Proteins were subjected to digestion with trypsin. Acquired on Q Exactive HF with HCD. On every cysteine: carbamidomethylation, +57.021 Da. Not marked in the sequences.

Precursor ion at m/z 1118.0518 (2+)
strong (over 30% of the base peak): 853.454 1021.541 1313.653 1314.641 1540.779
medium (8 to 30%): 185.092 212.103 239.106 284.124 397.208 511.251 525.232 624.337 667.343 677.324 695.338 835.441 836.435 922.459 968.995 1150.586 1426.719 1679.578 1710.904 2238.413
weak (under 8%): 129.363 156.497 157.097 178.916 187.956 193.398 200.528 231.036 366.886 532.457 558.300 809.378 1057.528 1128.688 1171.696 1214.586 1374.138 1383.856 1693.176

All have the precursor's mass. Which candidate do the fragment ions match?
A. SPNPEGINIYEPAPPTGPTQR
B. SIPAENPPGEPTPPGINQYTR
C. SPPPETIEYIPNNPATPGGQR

It is A, SPNPEGINIYEPAPPTGPTQR. b and y ions matched: 15 for A, 0 for B and 1 for C.

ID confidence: 99%
Peak identities: {"y5+": 558.30, "y8+": 853.45, "y10+": 1021.54, "y11+": 1150.59, "y12+": 1313.65, "y13+": 1426.72, "y14+": 1540.78, "y16+": 1710.90, "y18++": 969.00, "b2+": 185.09, "b5+": 525.23, "b7+": 695.34, "b8+": 809.38, "b9+": 922.46, "b11+": 1214.59, "y8-H2O+": 835.44, "y8-NH3+": 836.44, "b7-H2O+": 677.32, "a2+": 157.10, "a7+": 667.34, "int. PN": 212.10, "int. PEG": 284.12, "int. PEGI": 397.21, "int. PEGIN": 511.25, "int. PEGINI": 624.34}